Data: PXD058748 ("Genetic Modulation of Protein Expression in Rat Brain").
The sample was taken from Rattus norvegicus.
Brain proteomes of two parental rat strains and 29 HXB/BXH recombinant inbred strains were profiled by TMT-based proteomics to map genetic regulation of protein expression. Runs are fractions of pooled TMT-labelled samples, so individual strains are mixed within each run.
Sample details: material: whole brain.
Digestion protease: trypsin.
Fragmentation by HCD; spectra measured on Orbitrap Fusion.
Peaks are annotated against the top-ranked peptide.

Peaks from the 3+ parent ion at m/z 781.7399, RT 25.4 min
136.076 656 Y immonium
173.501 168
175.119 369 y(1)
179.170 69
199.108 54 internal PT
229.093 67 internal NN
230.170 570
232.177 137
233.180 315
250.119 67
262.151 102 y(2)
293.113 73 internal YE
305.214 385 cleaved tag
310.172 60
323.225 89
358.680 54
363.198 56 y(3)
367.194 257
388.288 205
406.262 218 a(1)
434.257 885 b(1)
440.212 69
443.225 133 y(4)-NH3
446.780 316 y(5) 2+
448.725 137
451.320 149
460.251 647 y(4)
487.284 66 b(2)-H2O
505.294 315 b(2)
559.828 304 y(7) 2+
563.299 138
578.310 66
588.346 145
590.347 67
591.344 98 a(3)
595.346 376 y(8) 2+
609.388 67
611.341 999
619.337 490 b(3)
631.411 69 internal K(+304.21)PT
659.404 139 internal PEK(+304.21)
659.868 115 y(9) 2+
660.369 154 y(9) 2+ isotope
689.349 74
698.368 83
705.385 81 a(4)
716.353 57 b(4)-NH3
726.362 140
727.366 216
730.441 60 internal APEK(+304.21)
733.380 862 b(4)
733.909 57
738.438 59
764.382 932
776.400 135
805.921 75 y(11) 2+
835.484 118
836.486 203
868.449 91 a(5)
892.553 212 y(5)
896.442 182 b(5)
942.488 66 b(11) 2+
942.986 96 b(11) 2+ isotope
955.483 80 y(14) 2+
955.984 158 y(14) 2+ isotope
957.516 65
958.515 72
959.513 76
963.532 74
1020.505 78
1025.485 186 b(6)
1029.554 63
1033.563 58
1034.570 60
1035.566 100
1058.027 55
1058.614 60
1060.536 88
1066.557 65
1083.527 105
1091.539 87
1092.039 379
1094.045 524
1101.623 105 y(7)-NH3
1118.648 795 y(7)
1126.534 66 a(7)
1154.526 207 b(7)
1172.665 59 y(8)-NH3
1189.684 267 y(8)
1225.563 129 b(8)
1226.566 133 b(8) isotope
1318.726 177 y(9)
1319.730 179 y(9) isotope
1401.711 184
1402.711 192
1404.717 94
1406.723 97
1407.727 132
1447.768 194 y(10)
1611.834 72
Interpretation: (+304.21)-EANNYEEAPEK(+304.21)PTSR
Confidence: 99%
Theoretical neutral mass: 2342.1999 Da
Error: -0.9 ppm
Matched intensity: 55%
Stretches of unproven order: P9-E10